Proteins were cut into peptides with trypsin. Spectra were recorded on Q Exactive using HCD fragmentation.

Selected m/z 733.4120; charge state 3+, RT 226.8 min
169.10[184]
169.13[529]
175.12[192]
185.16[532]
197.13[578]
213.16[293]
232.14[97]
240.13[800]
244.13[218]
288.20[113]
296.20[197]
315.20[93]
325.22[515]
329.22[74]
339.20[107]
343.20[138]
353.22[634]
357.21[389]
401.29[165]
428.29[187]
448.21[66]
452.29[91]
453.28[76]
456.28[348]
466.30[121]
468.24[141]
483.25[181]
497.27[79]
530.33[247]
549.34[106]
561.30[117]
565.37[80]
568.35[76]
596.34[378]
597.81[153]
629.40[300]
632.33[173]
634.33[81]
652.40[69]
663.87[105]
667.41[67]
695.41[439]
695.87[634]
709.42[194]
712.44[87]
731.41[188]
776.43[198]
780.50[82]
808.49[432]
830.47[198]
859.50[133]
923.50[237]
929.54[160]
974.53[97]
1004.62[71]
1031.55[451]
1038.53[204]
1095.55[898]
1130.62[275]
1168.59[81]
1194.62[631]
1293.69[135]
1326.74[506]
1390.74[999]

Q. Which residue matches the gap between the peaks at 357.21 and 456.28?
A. The spacing comes out at 99.07. That corresponds to valine (V), residue mass 99.07.

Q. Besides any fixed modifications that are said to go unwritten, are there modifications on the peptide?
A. Yes. What should be reported: oxidation on M16.

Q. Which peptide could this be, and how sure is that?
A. IVSGVPAAIPVVGDFM[Oxidation]VELLR
Est. probability: 0.99

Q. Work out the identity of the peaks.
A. internal-PA at 169.10; internal-VP-CO at 169.13; y1 at 175.12; a2 at 185.16; internal-VP at 197.13; b2 at 213.16; internal-PAA at 240.13; internal-VSG at 244.13; y2 at 288.20; internal-PVV at 296.20; y5^2 at 315.20; a4 at 329.22; b4-H2O at 339.20; internal-VSGV at 343.20; internal-PAAI at 353.22; b4 at 357.21; y3 at 401.29; a5 at 428.29; b5 at 456.28; internal-PVVGD at 468.24; y4 at 530.33; internal-PAAIPV at 549.34; y10^2 at 597.81; y5 at 629.40; y12-CH4SO^2 at 663.87; a8 at 667.41; b8 at 695.41; y12^2 at 695.87; y6-CH4SO at 712.44; y6 at 776.43; a9 at 780.50; b9 at 808.49; y7-CH4SO at 859.50; y7 at 923.50; y8-CH4SO at 974.53; y9-CH4SO at 1031.55; y8 at 1038.53; y9 at 1095.55; y10-CH4SO at 1130.62; y10 at 1194.62; y11 at 1293.69; y12-CH4SO at 1326.74; y12 at 1390.74

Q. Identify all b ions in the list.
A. b2, b4, b5, b8 and b9.

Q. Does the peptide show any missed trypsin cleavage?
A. There are none.

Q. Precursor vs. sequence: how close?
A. The theoretical value, m/z 733.4133, yields a relative error of -1.8 ppm.